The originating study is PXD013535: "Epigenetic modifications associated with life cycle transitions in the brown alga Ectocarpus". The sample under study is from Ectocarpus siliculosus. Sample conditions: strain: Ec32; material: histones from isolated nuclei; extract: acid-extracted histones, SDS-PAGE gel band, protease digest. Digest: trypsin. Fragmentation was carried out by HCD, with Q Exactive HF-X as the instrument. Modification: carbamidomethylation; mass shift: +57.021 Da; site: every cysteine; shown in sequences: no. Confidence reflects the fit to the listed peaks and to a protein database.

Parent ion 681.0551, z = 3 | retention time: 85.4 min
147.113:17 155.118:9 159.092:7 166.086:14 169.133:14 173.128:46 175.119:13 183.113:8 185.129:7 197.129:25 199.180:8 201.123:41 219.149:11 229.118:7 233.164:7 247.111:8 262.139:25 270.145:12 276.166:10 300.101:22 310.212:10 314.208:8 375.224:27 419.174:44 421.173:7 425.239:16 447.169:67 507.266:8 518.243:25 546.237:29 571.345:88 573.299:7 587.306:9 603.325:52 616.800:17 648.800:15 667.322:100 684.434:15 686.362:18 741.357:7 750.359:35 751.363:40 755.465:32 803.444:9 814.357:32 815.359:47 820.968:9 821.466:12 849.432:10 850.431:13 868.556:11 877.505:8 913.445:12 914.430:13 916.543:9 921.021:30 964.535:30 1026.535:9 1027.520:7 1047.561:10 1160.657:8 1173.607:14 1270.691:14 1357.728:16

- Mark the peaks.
  571.345	y5+
173.128	a2+
201.123	b2+
755.465	y7+
964.535	y17++
921.021	y16++
375.224	y3+
262.139	y2+
147.113	y1+
425.239	internal PVID
1357.728	b12+
684.434	y6+
1173.607	b10+
270.145	b3-H2O+
821.466	y14++ isotope
868.556	y8+
310.212	internal IPV
820.968	y14++
587.306	b10++
1026.535	b9+
877.505	y15++
183.113	b2-H2O+
159.092	immonium W

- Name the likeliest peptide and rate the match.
  1) LSSIERPGWFIAIPVIDK (99%)

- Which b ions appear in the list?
  b2, b9, b10 and b12.